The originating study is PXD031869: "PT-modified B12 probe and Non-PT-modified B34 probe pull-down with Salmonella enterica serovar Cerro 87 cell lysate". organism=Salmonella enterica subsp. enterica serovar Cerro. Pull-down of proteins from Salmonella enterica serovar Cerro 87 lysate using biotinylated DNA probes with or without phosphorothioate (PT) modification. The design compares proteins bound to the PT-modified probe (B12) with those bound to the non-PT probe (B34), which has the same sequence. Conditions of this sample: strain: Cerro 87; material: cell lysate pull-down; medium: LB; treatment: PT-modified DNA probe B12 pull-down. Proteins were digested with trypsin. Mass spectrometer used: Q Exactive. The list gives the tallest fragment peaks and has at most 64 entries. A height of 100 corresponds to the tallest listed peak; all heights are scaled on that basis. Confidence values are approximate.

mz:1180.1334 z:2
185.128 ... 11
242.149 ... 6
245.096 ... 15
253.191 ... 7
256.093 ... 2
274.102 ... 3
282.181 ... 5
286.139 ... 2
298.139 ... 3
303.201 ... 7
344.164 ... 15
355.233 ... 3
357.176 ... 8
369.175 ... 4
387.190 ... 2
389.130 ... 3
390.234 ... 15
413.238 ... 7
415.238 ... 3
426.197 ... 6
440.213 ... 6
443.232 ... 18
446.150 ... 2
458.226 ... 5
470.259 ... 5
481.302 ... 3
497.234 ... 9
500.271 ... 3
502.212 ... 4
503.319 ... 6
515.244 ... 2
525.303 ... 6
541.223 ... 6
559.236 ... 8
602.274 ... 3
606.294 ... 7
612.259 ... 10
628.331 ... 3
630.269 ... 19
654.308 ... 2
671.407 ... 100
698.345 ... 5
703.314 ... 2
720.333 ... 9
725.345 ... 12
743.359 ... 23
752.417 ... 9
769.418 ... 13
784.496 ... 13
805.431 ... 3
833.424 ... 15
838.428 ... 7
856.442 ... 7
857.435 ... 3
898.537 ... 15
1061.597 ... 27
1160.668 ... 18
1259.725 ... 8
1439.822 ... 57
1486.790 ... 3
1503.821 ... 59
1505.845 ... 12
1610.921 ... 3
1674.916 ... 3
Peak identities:
185.128: b2
245.096: internal-PM(+15.99)
256.093: internal-DSA-H2O
274.102: internal-DSA
282.181: internal-IPA
286.139: internal-DGL
303.201: y3
344.164: internal-PM(+15.99)V
357.176: internal-ADGL
387.190: internal-IDSA
389.130: internal-DSAD
390.234: y4
413.238: b4
443.232: internal-PM(+15.99)VV
500.271: b5
503.319: y5
525.303: internal-PALSGV
606.294: internal-PM(+15.99)VVY
671.407: y7
725.345: b8-H2O
743.359: b8
752.417: y14²⁺
784.496: y8
838.428: b9-H2O
856.442: b9
898.537: y9
1061.597: y10
1160.668: y11
1259.725: y12
1439.822: y14-CH4SO
1486.790: y14-NH3
1503.821: y14
Possible identities:
* AIIDSADGLPM(+15.99)VVYNIPALSGVK, near certain
Molecular formula: C106H175N25O33S
Calculated monoisotopic mass: 2358.2505 Da
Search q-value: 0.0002
Neutral mass: 2358.252 Da